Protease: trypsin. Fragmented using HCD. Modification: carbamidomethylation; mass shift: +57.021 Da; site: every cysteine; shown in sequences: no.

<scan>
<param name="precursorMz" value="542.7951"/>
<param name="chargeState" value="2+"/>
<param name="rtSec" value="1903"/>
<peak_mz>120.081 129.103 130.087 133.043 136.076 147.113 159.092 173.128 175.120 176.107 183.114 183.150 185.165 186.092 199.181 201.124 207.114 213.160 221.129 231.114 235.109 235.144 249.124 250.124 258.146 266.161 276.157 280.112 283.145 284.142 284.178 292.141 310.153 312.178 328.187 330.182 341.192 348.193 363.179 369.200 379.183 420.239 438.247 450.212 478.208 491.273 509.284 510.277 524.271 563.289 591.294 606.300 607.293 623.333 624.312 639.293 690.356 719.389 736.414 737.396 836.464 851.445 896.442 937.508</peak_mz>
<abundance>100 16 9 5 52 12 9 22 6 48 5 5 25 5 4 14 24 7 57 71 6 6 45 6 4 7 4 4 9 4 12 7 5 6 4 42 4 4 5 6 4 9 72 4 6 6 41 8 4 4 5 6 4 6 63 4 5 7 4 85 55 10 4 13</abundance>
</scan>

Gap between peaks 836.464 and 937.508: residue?
Peak-to-peak difference 101.044; matches threonine (T), residue mass 101.048.

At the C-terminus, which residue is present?
Residue: lysine (K).

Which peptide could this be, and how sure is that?
FTVIDAPGHK
Conf.: 99%

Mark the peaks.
{"imm(F)": 120.081, "y1-H2O": 129.103, "y1-NH3": 130.087, "y1": 147.113, "internal TV-CO": 173.128, "internal TV-H2O": 183.114, "internal VI-CO": 185.165, "internal TV": 201.124, "internal VI": 213.160, "a2": 221.129, "b2-H2O": 231.114, "b2": 249.124, "y2-H2O": 266.161, "internal PGH": 292.141, "internal VID": 328.187, "b3-H2O": 330.182, "y3": 341.192, "b3": 348.193, "internal APGH": 363.179, "y7++": 369.200, "y4-H2O": 420.239, "y4": 438.247, "y5": 509.284, "y6-H2O": 606.300, "y6": 624.312, "y7-H2O": 719.389, "y7": 737.396, "y8": 836.464, "y9": 937.508}

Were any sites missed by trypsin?
No missed cleavages.

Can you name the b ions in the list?
b2 and b3.

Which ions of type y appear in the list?
y1, y3, y4, y5, y6, y7, y8 and y9.

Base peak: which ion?
Assignment for m/z 120.081: imm(F), i.e. the immonium ion of phenylalanine.